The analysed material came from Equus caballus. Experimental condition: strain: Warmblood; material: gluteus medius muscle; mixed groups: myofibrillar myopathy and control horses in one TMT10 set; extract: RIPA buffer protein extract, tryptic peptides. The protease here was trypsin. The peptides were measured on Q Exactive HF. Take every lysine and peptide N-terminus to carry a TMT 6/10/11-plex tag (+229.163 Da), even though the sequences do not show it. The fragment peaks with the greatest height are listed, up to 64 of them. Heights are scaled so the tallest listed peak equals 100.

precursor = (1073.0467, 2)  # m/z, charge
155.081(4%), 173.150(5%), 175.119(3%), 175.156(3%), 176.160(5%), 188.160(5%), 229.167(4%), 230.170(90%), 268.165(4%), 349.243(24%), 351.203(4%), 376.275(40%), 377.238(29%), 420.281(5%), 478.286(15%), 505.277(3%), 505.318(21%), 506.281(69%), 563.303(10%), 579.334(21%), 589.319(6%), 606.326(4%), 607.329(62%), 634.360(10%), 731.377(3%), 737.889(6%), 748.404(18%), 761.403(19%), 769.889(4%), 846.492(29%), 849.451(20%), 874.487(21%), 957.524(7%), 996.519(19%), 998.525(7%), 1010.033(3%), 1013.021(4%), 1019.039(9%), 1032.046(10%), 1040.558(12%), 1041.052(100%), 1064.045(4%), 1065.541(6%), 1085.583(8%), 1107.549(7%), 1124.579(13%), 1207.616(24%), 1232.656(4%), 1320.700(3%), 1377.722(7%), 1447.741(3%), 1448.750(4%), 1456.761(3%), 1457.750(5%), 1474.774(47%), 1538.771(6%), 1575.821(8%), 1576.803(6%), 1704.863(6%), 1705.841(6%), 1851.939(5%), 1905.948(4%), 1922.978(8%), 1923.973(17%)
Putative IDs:
  FETPGIM[+15.9949]QFTNEEK (confident, 99%)
Molecular formula: C90[13C]8H151N19[15N]2O30S
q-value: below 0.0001
Protein match: 2-oxoglutarate dehydrogenase complex component E1 (OGDH, F6WSE2)
Protein's organism: Equus caballus
Neutral mass: 2144.079 Da
Peak annotations: internal-PG at 155.081 | intact tag at 230.170 | internal-PGI at 268.165 | a1 at 349.243 | y1 at 376.275 | b1 at 377.238 | a2 at 478.286 | y2 at 505.318 | b2 at 506.281 | a3 at 579.334 | b3-18 at 589.319 | b3 at 607.329 | y3 at 634.360 | y4-17 at 731.377 | y11-64^2 at 737.889 | y4 at 748.404 | b5 at 761.403 | y11^2 at 769.889 | a6 at 846.492 | y5 at 849.451 | b6 at 874.487 | b7-64 at 957.524 | y6 at 996.519 | parent-64^2 at 1041.052 | parent-18^2 at 1064.045 | b8-64 at 1085.583 | y7-17 at 1107.549 | y7 at 1124.579 | y8-64 at 1207.616 | b9-64 at 1232.656 | y9-64 at 1320.700 | y10-64 at 1377.722 | b11-64 at 1447.741 | b11-64 iso1 at 1448.750 | y11-64 at 1474.774 | y11 at 1538.771 | y12-64 at 1575.821 | y13-64 at 1704.863